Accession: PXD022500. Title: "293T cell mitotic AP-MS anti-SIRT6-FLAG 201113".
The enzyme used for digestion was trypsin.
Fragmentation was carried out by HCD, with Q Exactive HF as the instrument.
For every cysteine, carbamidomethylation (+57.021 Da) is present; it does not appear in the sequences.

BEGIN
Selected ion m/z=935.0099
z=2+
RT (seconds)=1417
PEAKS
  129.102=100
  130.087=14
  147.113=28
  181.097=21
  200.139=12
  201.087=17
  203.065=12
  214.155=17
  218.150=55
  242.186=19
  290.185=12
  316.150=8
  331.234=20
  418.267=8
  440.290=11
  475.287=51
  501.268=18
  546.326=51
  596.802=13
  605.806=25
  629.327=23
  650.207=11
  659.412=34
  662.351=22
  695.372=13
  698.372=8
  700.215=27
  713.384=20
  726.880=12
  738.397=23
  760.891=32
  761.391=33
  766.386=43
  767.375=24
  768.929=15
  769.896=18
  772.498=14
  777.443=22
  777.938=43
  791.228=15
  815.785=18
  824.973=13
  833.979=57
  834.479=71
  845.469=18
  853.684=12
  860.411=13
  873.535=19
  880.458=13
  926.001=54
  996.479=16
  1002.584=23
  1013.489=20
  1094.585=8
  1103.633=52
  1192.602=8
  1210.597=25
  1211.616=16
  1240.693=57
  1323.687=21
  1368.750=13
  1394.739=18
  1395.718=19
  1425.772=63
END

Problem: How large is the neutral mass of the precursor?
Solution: It is 1868.005 Da, since (m/z − 1.00728) × 2 gives that value.

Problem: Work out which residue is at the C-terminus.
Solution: Lysine, i.e. K.

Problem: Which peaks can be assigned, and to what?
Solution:
147.11	y1 +K
218.15	y2 +A
331.23	y3 +L
418.27	y4 +S
475.29	y5 +G
546.33	y6 +A
659.41	y7 +L
772.50	y8 +L
873.54	y9 +T
1002.58	y10 +E
1103.63	y11 +T
1240.69	y12 +H
1368.75	y13 +Q
1425.77	y14 +G
713.38	y14(2+)
777.44	y15(2+) +K
833.98	y16(2+) +I
203.07	b2 +SD
316.15	b3 +I
501.27	b5 +KG
629.33	b6 +Q
766.39	b7 +H
996.48	b9 +TE
1210.60	b11 +TL
605.81	b11(2+)
1323.69	b12 +L
662.35	b12(2+)
1394.74	b13 +A
769.90	b15(2+) +GS
129.10	y1-18
130.09	y1-17
200.14	y2-18
768.93	y15-17(2+)
824.97	y16-18(2+)
1192.60	b11-18
596.80	b11-18(2+)
760.89	b15-18(2+)
761.39	b15-17(2+)
926.00	precursor-18(2+)
242.19	internal IK
834.48	y16(2+) 13C

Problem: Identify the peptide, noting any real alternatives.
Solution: SDIKGQHTETLLAGSLAK (0.99)

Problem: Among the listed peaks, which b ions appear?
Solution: b2, b3, b5, b6, b7, b9, b11, b12, b13 and b15.

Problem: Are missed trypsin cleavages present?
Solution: It contains 1, located after K4.